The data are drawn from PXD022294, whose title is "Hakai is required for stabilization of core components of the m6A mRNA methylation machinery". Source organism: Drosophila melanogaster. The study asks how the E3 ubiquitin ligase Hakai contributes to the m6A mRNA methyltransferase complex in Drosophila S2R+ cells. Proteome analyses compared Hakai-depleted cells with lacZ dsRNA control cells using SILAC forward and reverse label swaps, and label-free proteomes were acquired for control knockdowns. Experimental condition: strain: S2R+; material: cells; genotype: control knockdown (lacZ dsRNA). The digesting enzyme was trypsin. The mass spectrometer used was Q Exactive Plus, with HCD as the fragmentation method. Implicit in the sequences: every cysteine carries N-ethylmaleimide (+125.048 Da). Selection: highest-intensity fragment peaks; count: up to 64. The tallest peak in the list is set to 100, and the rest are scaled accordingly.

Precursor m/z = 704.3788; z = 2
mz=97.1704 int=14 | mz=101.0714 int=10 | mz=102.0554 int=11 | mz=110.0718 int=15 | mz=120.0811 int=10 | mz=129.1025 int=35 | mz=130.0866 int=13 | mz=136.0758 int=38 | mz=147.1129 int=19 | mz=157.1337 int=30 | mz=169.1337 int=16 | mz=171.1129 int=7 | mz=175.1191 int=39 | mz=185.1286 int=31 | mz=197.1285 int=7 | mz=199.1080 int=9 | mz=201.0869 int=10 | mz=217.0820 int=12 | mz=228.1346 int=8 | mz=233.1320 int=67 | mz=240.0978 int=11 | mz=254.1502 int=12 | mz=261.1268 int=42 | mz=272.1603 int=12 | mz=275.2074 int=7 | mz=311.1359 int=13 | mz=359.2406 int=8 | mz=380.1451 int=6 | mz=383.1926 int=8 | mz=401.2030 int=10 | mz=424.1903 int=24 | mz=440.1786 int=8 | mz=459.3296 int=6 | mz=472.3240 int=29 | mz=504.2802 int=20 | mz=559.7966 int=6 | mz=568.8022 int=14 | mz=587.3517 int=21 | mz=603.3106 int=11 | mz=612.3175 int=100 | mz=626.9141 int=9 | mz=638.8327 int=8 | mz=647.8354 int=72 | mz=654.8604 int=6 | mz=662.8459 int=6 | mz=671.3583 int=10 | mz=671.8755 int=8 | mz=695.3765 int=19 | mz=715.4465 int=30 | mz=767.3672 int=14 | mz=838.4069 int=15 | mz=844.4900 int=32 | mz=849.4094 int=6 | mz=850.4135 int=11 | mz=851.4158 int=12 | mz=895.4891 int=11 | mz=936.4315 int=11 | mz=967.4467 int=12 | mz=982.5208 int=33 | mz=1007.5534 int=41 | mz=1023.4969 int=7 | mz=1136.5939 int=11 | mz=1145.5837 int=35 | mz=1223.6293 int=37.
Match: IASEYEKDLALR
Chance of being right: 0.99
Mods: none | Chemical formula: C62H102N16O21 | Calculated mass: 1406.7405 Da | Mass error: +1.8 ppm | Species: Drosophila melanogaster | Measured neutral mass: 1406.743 Da
Peak labels:
| m/z | ion |
|---|---|
| 102.0554 | Imm-E |
| 136.0758 | Imm-Y |
| 157.1337 | a2 |
| 175.1191 | y1 |
| 185.1286 | b2 |
| 217.0820 | SE internal |
| 254.1502 | b3-H2O |
| 272.1603 | b3 |
| 359.2406 | y3 |
| 380.1451 | SEY internal |
| 383.1926 | b4-H2O |
| 401.2030 | b4 |
| 472.3240 | y4 |
| 504.2802 | y8++ |
| 559.7966 | y9-H2O++ |
| 568.8022 | y9++ |
| 587.3517 | y5 |
| 603.3106 | y10-H2O++ |
| 612.3175 | y10++ |
| 638.8327 | y11-H2O++ |
| 647.8354 | y11++ |
| 695.3765 | p-H2O++ |
| 715.4465 | y6 |
| 844.4900 | y7 |
| 936.4315 | b8 |
| 1007.5534 | y8 |
| 1136.5939 | y9 |
| 1223.6293 | y10 |